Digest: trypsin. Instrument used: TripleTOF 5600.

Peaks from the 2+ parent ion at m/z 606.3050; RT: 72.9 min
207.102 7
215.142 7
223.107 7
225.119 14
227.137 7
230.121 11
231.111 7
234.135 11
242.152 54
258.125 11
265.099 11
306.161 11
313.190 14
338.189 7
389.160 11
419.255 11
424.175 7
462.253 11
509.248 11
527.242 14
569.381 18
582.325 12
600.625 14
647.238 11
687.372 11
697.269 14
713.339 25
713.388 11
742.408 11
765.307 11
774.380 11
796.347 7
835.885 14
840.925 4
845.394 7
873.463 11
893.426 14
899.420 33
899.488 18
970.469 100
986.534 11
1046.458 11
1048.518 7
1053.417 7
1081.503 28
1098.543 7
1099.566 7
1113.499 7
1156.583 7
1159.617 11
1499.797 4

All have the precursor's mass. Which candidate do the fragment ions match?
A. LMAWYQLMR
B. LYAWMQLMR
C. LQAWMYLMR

Choice C (LQAWMYLMR). Matched ions (b and y): 2 for A, 2 for B and 7 for C.

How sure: 0.99
Ion assignments: y2+ 306.161; y5+ 713.339; y6+ 899.420; y7+ 970.469; y8+ 1098.543; b2+ 242.152; b3+ 313.190; y8-NH3+ 1081.503